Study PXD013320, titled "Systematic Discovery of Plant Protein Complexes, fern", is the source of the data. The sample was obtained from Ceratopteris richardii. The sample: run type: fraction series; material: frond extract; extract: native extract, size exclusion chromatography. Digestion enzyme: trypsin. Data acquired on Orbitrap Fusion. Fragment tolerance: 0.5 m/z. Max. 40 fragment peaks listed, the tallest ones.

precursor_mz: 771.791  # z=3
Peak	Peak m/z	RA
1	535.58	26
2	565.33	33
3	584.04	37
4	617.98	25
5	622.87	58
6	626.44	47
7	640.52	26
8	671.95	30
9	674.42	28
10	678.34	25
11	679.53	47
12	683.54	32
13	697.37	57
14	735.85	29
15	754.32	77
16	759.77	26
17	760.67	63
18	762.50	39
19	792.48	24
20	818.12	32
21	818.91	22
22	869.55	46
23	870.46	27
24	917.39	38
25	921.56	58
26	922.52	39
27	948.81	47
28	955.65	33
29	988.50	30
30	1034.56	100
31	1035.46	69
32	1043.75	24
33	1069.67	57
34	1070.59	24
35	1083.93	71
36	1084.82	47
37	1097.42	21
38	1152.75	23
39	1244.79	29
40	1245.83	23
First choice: KVPVVGVIYNPILNELFTAVK
Posterior probability: 0.99
Molecular formula: C111H181N25O28
Cleavages seen: 12 of 20
Species: Ceratopteris richardii
Residues the ladder does not order: K1-V2, P3-V7, T18-K21
Peak annotations:
565.33	y5
678.34	y6 +L
921.56	y8 +NE
1244.79	y11 +PIL
622.87	y11 2+
818.12	y14 2+ +IYN
1043.75	y19 2+
679.53	b7
792.48	b8 +I
955.65	b9 +Y
1069.67	b10 +N
535.58	b10 2+
584.04	b11 2+ +P
640.52	b12 2+ +I
697.37	b13 2+ +L
754.32	b14 2+ +N
948.81	b17 2+ +ELF
1034.56	y9 or b19 2+
922.52	y8 isotope
1070.59	b10 isotope
1245.83	y11 isotope